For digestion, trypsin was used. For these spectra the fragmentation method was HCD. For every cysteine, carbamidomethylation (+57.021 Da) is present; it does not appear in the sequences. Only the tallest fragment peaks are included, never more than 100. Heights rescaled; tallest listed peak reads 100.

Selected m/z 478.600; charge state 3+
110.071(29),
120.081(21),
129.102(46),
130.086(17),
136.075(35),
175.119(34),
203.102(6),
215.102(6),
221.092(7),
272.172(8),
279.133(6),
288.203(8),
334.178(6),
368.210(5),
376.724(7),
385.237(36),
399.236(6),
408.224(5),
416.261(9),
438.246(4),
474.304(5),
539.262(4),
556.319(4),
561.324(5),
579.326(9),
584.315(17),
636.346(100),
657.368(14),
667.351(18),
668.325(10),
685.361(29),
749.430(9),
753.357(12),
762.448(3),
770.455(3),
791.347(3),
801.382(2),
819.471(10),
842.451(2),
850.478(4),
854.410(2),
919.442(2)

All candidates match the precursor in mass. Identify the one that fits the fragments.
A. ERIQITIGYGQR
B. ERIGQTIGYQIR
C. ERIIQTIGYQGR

Select B (ERIGQTIGYQIR). The number of matched b and y ions is 2 for A, 10 for B and 2 for C.

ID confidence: very high
Explained peaks: 636.35 [y_5], 136.08 [imm. Y], 175.12 [y_1], 685.36 [b_6], 667.35 [b_6-H2O], 584.32 [b_5], 657.37 [a_6], 749.43 [y_6], 579.33 [y_4], 416.26 [y_3], 288.20 [y_2], 221.09 [int. GY], 334.18 [b_6-H2O++], 399.24 [b_3], 850.48 [y_7], 438.25 [b_4-H2O], 556.32 [a_5]